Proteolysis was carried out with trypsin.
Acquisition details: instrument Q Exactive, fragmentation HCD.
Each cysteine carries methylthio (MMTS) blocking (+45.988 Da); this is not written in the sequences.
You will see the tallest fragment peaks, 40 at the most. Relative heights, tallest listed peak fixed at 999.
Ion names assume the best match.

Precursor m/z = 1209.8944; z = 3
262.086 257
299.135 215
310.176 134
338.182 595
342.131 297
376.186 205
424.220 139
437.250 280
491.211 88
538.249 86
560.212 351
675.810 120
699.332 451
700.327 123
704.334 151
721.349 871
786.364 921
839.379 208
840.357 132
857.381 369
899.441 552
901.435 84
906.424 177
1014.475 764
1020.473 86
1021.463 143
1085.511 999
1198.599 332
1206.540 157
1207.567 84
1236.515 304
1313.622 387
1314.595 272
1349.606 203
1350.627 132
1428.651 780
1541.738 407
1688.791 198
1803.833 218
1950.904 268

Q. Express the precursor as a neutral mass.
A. 3626.661 Da, from (m/z − 1.00728) × 3.

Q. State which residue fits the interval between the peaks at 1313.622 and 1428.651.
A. The step is 115.029; aspartate (D) has residue mass 115.027 and matches it.

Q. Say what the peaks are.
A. 1085.51 y9, 786.36 y6, 1428.65 y12, 1014.48 y8, 338.18 y2, 899.44 y7, 699.33 y5, 1541.74 y13, 1313.62 y11, 857.38 b8, 560.21 b5, 1198.60 y10, 1236.52 b11, 437.25 y3, 1950.90 y16, 262.09 b2, 1803.83 y15, 299.14 int(PNS), 839.38 b8-H2O, 376.19 int(LFD), 1349.61 b12, 1688.79 y14, 840.36 b8-NH3, 491.21 int(DFID)

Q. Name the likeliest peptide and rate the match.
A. M(+15.99)NPNSPSITYDISQLFDFIDDLADLSCLVYR, 99%